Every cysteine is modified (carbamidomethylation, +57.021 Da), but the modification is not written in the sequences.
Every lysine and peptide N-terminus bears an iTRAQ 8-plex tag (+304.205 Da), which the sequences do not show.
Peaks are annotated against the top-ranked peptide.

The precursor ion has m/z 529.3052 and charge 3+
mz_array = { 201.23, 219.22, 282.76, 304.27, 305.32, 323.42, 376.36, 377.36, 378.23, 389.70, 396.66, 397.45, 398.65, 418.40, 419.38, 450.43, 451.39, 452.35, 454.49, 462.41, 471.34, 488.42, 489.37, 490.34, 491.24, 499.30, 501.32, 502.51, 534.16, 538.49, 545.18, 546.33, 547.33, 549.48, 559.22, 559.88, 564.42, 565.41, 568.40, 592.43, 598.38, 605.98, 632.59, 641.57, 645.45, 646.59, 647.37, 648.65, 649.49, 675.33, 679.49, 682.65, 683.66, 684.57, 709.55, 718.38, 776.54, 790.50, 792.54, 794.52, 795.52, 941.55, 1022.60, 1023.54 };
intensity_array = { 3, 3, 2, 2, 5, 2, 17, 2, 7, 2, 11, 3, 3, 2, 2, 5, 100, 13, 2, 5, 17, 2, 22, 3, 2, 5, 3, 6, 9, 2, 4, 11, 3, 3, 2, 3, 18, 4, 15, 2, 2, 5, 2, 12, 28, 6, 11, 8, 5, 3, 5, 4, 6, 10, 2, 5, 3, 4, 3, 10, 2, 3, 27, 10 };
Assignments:
y1: 451.39
y2: 564.42
y2++: 282.76
y3: 679.49
y4: 794.52
y5: 941.55
y7++: 549.48
y8++: 605.98
b1: 376.36
b2: 489.37
b3: 546.33
b4: 645.45
b4++: 323.42
b5: 792.54
b5++: 396.66
b6++: 454.49
b7: 1022.60
b8++: 568.40
y4-H2O: 776.54
y5++ or b2-H2O: 471.34
b1 isotope: 377.36
y1 isotope: 452.35
b2 isotope: 490.34
b3 isotope: 547.33
y2 isotope: 565.41
b4 isotope: 646.59
y4 isotope: 795.52
b7 isotope: 1023.54
Best candidate: ALGVM[Oxidation]DDLK
ID confidence: 99%
Next best: n/a
Monoisotopic mass: 1584.9007 Da; Precursor error: -4.3 ppm; Bonds covered: 8 of 8; Neutral mass: 1584.894 Da; Residues whose order the peaks leave open: none

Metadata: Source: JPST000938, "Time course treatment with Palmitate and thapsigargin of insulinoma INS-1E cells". This sample is of Rattus rattus origin. Sample details: material: INS-1E insulinoma cells; strain: INS-1E. Digestion was done with trypsin. Recorded with CID fragmentation (instrument: LTQ Orbitrap Velos). Fragment masses are of low resolution, good to about 0.5 m/z.